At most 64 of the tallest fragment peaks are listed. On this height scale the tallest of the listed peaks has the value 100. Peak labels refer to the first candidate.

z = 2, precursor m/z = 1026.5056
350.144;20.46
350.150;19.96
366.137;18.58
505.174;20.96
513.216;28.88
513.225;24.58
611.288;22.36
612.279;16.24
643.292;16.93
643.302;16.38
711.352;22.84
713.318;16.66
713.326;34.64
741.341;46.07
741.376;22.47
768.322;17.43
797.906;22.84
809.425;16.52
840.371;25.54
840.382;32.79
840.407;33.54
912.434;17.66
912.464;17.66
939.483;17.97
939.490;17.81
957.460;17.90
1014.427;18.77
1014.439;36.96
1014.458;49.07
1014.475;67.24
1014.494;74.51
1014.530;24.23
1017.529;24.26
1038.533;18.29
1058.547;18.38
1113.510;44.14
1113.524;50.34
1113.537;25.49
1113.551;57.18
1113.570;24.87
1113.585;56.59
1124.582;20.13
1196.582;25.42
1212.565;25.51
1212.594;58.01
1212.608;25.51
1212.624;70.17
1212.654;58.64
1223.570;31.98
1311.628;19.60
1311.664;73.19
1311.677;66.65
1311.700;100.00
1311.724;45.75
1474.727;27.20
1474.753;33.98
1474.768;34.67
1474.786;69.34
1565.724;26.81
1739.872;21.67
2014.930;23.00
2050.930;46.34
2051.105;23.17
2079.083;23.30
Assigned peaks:
957.460	y9
1014.475	y10
1113.537	y11
1212.608	y12
1311.677	y13
1474.753	y14
912.434	y17^2+
741.341	b6
840.382	b7
939.483	b8
1038.533	b9
1565.724	b14
797.906	y15-NH3^2+
713.326	a6
1017.529	p-H2O^2+
350.144	internal PDH
513.216	internal PDHY
612.279	internal PDHYV
711.352	internal PDHYVV
Ranked matches: {"VEPDHYVVVGAQRDAWGPG": 0.90}
Modified residues: none
Calculated mass: 2050.9861 Da
Protein: Transferrin receptor protein 1 (TFRC, P02786)
Protein positions: 397-415
Neutral mass: 2050.997 Da

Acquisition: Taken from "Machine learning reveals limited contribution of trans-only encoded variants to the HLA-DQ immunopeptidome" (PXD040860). Taxonomy: Homo sapiens. Recorded for this sample: run type: fraction series; strain: IHW09013; material: HLA-homozygous B lymphoblastoid cells; medium: RPMI with 15% fetal bovine serum and sodium pyruvate; extract: HLA-DQ-bound peptides (SPVL3 antibody affinity eluate); fraction: RP-HPLC fraction 21. The peptides under study were measured in the absence of a protease digestion step. MS used: TripleTOF 5600.